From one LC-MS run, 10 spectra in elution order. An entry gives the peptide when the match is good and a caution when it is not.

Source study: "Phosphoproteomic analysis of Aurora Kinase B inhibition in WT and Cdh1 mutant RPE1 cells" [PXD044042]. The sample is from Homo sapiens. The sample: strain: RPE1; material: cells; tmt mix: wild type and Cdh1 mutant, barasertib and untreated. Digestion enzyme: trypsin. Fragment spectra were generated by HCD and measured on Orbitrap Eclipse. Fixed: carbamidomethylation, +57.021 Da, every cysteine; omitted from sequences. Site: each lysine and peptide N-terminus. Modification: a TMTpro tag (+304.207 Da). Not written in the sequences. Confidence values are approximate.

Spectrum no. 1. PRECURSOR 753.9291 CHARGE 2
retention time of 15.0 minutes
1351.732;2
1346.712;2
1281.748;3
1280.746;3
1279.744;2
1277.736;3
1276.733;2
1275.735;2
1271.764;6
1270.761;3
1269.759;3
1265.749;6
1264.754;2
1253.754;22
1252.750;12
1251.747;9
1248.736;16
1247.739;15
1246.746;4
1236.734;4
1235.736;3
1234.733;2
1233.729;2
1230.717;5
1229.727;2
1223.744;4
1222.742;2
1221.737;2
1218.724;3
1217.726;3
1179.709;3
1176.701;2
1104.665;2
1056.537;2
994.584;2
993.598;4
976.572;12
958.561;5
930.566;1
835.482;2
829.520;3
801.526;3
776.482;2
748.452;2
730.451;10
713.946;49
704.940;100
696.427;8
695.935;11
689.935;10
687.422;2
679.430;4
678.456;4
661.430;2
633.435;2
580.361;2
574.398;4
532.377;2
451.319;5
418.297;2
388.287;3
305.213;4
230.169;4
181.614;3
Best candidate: IRSS(+79.97)VEK
Confidence in the match: very likely, 95%
Molecular formula: C50[13C]14H114N13[15N]4O21P; Explained intensity: 35%; Backbone bonds with an ion: 6 of 6; Protein: Peptidyl-prolyl cis-trans isomerase G (PPIG, Q13427); Location: 714-720
Peak identities: 704.940 p-H3PO4++; 730.451 b4-H3PO4; 958.561 b6-H3PO4; 451.319 y1; 305.213 cleaved tag; 679.430 y3; 574.398 b2; 829.520 b5-H3PO4; 418.297 b1; 580.361 y2; 633.435 a3; 661.430 b3; 835.482 y5-H3PO4; 748.452 y4-H3PO4; 1056.537 b6

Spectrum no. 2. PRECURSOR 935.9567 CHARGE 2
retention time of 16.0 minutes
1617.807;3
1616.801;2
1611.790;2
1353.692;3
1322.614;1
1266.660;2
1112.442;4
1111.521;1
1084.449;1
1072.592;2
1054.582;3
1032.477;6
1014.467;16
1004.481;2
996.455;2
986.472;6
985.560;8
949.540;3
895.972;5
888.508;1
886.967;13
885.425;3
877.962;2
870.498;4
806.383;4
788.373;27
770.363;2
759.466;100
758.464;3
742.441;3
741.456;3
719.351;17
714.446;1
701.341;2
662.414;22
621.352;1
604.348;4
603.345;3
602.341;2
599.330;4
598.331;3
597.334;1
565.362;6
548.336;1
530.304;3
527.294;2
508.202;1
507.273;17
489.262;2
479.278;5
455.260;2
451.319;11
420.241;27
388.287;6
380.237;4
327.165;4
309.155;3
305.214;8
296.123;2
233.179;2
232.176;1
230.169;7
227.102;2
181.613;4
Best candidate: DSPDS(+79.97)PEPPNK
Confidence in the match: near certain, 99%
Molecular formula: C65[13C]14H126N15[15N]4O30P; Explained intensity: 76%; Backbone bonds with an ion: 9 of 10; Protein: Integrator complex subunit 13 (INTS13, Q9NVM9); Location: 622-632
Peak identities: 759.466 y4; 788.373 b5-H3PO4; 420.241 b1; 662.414 y3; 507.273 b2; 719.351 b4; 1014.467 b7-H3PO4; 886.967 p-H3PO4++; 451.319 y1; 305.214 cleaved tag; 985.560 y6; 565.362 y2; 479.278 a2; 870.498 y5-H2O; 1112.442 b7; 1054.582 y7-H3PO4; 741.456 y4-H2O; 742.441 y4-NH3; 885.425 b6-H3PO4; 309.155 internal-PPN; 1353.692 y10-H3PO4; 1266.660 y9-H3PO4; 489.262 b2-H2O; 701.341 b4-H2O; 227.102 internal-PE; 1084.449 a7; 548.336 y2-NH3; 888.508 y5; 1111.521 b8-H3PO4; 1322.614 b10-H3PO4

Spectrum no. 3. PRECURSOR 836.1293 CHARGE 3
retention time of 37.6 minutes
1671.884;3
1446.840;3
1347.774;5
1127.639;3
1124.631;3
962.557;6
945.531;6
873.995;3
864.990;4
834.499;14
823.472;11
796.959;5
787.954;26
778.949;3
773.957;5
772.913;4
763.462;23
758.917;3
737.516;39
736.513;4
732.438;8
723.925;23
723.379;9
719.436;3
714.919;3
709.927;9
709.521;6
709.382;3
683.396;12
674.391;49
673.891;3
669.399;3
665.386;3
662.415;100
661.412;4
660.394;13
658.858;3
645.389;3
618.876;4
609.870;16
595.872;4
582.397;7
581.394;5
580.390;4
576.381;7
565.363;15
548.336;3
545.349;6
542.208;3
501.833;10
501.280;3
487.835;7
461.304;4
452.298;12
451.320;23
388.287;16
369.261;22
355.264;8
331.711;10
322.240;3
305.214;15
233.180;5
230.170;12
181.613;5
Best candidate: KPS(+79.97)VSEEVQATPNK
Confidence in the match: very likely, 95%
Molecular formula: C88[13C]21H184N21[15N]6O36P; Explained intensity: 71%; Backbone bonds with an ion: 9 of 13; Protein: G patch domain-containing protein 8 (GPATCH8, Q9UKJ3); Location: 1105-1118
Peak identities: 662.415 y3; 674.391 b7-H3PO4++; 737.516 b1; 787.954 b9-H3PO4++; 451.320 y1; 763.462 y4; 723.925 b8-H3PO4++; 369.261 b1++; 609.870 b6-H3PO4++; 305.214 cleaved tag; 565.363 y2; 834.499 y5; 452.298 b3-H3PO4++; 823.472 b10-H3PO4++; 331.711 y3++; 501.833 b4-H3PO4++; 723.379 b7++; 545.349 b5-H3PO4++; 709.521 a1; 962.557 y6; 945.531 y6-NH3; 1347.774 b7-H3PO4; 772.913 b8++; 873.995 b11-H3PO4++; 645.389 y3-NH3; 1671.884 y13-H3PO4; 1446.840 b8-H3PO4; 658.858 b6++; 548.336 y2-NH3

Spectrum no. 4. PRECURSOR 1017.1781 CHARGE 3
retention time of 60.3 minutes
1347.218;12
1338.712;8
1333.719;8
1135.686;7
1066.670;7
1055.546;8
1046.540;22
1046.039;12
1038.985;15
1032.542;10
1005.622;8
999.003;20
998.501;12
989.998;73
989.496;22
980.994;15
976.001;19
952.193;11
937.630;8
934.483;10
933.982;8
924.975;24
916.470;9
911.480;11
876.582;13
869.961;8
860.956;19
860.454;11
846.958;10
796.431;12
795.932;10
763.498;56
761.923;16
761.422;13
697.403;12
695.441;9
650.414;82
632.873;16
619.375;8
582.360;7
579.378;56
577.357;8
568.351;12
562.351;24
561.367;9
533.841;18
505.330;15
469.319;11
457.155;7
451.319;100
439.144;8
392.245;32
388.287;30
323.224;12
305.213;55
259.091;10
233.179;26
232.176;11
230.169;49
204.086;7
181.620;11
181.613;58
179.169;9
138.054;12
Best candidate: SLKES(+79.97)EQES(+79.97)EEEILAQK
Confidence in the match: near certain, 99%
Molecular formula: C106[13C]21H214N24[15N]6O50P2; Explained intensity: 45%; Backbone bonds with an ion: 10 of 16; Protein: HIRA-interacting protein 3 (HIRIP3, Q9BW71); Location: 219-235
Peak identities: 451.319 y1; 650.414 y3; 579.378 y2; 763.498 y4; 305.213 cleaved tag; 392.245 b1; 562.351 y2-NH3; 533.841 b4++; 761.923 b8-H3PO4++ iso1; 632.873 b6-H3PO4++; 505.330 b2; 876.582 y5; 761.422 b8-H3PO4++; 568.351 b5-H3PO4++; 469.319 b3++; 561.367 y2-H2O; 937.630 b3; 1005.622 y6; 1135.686 b5-H3PO4; 1066.670 b4

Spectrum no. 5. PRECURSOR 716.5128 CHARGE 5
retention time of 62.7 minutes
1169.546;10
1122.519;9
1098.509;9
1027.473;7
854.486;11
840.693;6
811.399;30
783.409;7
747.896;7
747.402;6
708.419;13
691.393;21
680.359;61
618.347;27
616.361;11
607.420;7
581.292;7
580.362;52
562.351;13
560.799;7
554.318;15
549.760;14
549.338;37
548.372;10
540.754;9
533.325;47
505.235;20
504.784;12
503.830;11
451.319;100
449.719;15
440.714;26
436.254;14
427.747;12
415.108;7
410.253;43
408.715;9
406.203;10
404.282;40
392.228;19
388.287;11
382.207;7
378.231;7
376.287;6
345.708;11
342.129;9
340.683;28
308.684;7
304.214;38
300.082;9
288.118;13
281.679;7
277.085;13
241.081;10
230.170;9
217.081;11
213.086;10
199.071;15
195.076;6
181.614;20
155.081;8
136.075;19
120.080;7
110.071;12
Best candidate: VEM(+15.99)MSEAALNGNGDDLNNYDS(+79.97)DDQEK
Confidence in the match: likely, 80%
Other contenders: VEM(+15.99)MSEAALNGNGDDLNNY(+79.97)DSDDQEK [long shot, 10%]
Protein: CAP-Gly domain-containing linker protein 1 (CLIP1, P30622); Location: 1344-1369
Peak identities (first sequence): 451.319 y1; 680.359 b3; 580.362 y2; 533.325 b2; 404.282 b1; 811.399 b4; 691.393 y3-NH3; 505.235 internal-LNNY; 136.075 Y immonium; 199.071 internal-SE-H2O; 708.419 y3; 277.085 internal-EM(+15.99); 288.118 internal-SEA; 562.351 y2-H2O; 217.081 internal-SE; 345.708 y3-H2O++; 616.361 b3-CH4SO; 1169.546 b8; 1098.509 b7; 1122.519 y7-H3PO4; 1027.473 b6; 783.409 a4; 281.679 y2-H2O++; 747.402 b4-CH4SO; 376.287 a1

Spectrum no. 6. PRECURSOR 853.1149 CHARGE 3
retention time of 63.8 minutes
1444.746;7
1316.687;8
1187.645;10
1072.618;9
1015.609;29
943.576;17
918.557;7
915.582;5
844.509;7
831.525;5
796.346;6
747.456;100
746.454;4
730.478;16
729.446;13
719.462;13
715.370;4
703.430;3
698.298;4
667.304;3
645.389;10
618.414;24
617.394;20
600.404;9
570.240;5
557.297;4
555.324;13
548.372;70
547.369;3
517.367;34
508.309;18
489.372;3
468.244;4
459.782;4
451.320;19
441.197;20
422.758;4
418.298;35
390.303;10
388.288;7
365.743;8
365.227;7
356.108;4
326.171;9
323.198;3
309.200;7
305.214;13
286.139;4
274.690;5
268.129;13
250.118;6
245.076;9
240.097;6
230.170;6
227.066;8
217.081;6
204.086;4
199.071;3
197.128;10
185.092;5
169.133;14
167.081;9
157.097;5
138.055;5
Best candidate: LVTEPVEDEQPSTLS(+79.97)PK
Confidence in the match: near certain, 99%
Molecular formula: C97[13C]14H184N21[15N]4O40P; Explained intensity: 86%; Backbone bonds with an ion: 13 of 16
Peak identities: 747.456 b4; 548.372 y2; 418.298 b1; 517.367 b2; 1015.609 y7-H3PO4; 618.414 b3; 617.394 y3-H3PO4; 441.197 internal-PVED; 451.320 y1; 508.309 y7-H3PO4++; 943.576 b6; 730.478 y4-H3PO4; 169.133 internal-PV-CO; 729.446 b4-H2O; 268.129 internal-PST-H2O; 719.462 a4; 305.214 cleaved tag; 1187.645 b8; 197.128 internal-PV; 390.303 a1; 600.404 b3-H2O; 245.076 internal-ED; 167.081 internal-PS-H2O; 326.171 internal-EPV; 1072.618 b7; 1316.687 b9; 227.066 internal-ED-H2O; 365.743 y4-H3PO4++; 918.557 y6-H3PO4; 309.200 y3-H3PO4++; 1444.746 b10; 844.509 b5; 217.081 internal-ED-CO; 831.525 y5-H3PO4; 915.582 a6; 570.240 internal-PVEDE; 274.690 y2++; 185.092 internal-PS; 157.097 internal-PS-CO; 286.139 internal-PST; 698.298 internal-PVEDEQ; 459.782 y6-H3PO4++; 715.370 y3; 557.297 y7++; 489.372 a2

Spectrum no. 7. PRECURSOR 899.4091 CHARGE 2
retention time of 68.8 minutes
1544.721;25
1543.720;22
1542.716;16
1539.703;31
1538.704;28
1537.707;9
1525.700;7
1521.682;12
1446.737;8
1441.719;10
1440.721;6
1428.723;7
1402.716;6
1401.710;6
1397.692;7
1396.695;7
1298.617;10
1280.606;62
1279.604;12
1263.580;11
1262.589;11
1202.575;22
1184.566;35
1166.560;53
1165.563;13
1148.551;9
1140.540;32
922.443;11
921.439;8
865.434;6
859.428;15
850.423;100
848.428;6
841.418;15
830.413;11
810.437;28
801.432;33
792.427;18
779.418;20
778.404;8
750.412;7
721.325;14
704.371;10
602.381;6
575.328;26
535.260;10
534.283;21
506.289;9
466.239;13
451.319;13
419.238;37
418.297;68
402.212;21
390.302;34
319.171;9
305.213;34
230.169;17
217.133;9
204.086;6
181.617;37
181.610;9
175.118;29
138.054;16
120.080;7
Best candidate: LPST(+79.97)S(+79.97)GSEGVPFR
Confidence in the match: toss-up, 50%
Other contenders: LPSTS(+79.97)GS(+79.97)EGVPFR [long shot, 25%]; LPST(+79.97)SGS(+79.97)EGVPFR [long shot, 15%]; LPS(+79.97)TS(+79.97)GSEGVPFR [long shot, 5%]
Protein: Ephrin type-A receptor 2 (EPHA2, P29317); Location: 895-907
Peak identities (first sequence): 850.423 p-H3PO4++; 418.297 b1; 419.238 y3; 390.302 a1; 305.213 cleaved tag; 175.118 y1; 575.328 y5; 402.212 y3-NH3; 830.413 y8-H2O; 704.371 y6; 120.080 F immonium; 848.428 y8; 602.381 b3

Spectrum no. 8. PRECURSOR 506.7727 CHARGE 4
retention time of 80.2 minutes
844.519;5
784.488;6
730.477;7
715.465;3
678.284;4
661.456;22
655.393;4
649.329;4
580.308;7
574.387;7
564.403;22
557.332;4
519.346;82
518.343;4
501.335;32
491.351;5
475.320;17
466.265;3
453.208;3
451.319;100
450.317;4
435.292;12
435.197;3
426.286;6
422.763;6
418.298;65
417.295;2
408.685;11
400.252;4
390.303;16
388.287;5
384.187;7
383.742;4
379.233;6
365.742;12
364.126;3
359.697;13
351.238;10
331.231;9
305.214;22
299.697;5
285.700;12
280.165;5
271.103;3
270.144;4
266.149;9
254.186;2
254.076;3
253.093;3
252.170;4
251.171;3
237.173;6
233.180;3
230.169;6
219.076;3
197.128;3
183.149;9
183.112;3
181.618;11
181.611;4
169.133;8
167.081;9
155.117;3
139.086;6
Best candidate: LTPVS(+79.97)LSNS(+79.97)PIK
Confidence in the match: likely, 75%
Other contenders: LTPVSLS(+79.97)NS(+79.97)PIK [long shot, 25%]
Protein: Transcriptional regulator ATRX (ATRX, P46100); Location: 590-601
Peak identities (first sequence): 451.319 y1; 519.346 b2; 418.298 b1; 501.335 b2-H2O; 661.456 y3; 305.214 cleaved tag; 564.403 y2; 390.303 a1; 365.742 y4-H3PO4++; 331.231 y3++; 169.133 internal-PV-CO; 730.477 y4-H3PO4; 784.488 b5-H3PO4; 422.763 y5-H3PO4++; 491.351 a2; 844.519 y5-H3PO4; 678.284 internal-PVS(+79.97)LSN; 364.126 internal-PVS(+79.97); 197.128 internal-PV; 715.465 b4

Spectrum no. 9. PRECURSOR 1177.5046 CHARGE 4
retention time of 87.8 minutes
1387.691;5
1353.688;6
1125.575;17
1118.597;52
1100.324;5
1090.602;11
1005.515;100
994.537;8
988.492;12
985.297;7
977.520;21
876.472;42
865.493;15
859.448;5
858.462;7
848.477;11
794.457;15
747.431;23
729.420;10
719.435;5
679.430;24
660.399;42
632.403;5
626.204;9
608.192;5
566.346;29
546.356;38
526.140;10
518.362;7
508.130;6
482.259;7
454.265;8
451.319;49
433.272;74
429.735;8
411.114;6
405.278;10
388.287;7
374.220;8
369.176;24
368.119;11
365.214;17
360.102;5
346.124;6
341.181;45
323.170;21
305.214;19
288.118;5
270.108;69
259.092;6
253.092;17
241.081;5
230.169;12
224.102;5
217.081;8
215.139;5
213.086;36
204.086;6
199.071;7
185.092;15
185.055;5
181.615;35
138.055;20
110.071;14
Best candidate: QLNSEELPDGVLES(+79.97)DDDEDEDDEEDHDIMEADLDK
Confidence in the match: very likely, 90%
Molecular formula: C177[13C]14H295N42[15N]4O87PS; Explained intensity: 78%; Backbone bonds with an ion: 16 of 34; Protein: LisH domain-containing protein ARMC9 (ARMC9, Q7Z3E5); Location: 569-603
Peak identities: 1005.515 b6; 433.272 b1; 270.108 internal-PDG; 1118.597 b7; 451.319 y1; 876.472 b5; 660.399 b3; 546.356 b2; 213.086 internal-PD; 566.346 y2; 679.430 y3; 369.176 internal-PDGV; 747.431 b4; 977.520 a6; 305.214 cleaved tag; 253.092 internal-DH; 1125.575 y7; 794.457 y4; 865.493 y5; 185.092 internal-PD-CO; 110.071 H immonium; 988.492 b6-NH3; 848.477 a5; 368.119 internal-DHD; 1090.602 a7; 405.278 a1; 729.420 b4-H2O; 994.537 y6; 217.081 internal-SE; 482.259 internal-PDGVL; 199.071 internal-SE-H2O; 518.362 a2; 858.462 b5-H2O; 346.124 internal-SEE; 1353.688 y9; 259.092 internal-EE; 859.448 b5-NH3; 632.403 a3; 1387.691 b10; 360.102 internal-DDE; 241.081 internal-EE-H2O; 719.435 a4

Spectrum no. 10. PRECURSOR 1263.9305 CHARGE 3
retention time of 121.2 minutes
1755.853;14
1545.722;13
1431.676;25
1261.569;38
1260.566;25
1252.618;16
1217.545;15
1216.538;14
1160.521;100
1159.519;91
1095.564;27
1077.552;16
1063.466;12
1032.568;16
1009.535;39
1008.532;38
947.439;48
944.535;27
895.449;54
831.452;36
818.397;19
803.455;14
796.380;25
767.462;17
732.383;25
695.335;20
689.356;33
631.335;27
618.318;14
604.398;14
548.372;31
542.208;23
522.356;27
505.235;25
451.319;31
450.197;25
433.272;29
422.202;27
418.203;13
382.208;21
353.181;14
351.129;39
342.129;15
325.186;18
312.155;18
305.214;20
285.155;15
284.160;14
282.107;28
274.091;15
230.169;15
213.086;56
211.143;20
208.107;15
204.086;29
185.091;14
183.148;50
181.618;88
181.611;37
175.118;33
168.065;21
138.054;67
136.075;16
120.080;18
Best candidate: QM(+15.99)DTVLSSS(+79.97)PDVLFDPINGLTPDEEALSNER
Confidence in the match: likely, 75%
Other contenders: QM(+15.99)DTVLSS(+79.97)SPDVLFDPINGLTPDEEALSNER [long shot, 25%]
Protein: NEDD4-binding protein 1 (N4BP1, O75113); Location: 250-280
Peak identities (first sequence): 1160.521 y10 iso1; 1159.519 y10; 895.449 b5; 947.439 y8; 1009.535 b6 iso1; 1008.532 b6; 1261.569 y11 iso1; 831.452 b5-CH4SO; 175.118 y1; 689.356 y6; 433.272 b1; 944.535 b6-CH4SO; 631.335 b3-CH4SO; 1095.564 b7; 1260.566 y11; 505.235 y4; 796.380 b4; 732.383 b4-CH4SO; 542.208 internal-PDEEA; 382.208 internal-PING; 695.335 b3; 305.214 cleaved tag; 818.397 y7; 120.080 F immonium; 325.186 internal-PIN; 312.155 internal-PDV; 1077.552 b7-H2O; 342.129 internal-PDE; 285.155 internal-ING; 618.318 y5; 418.203 y3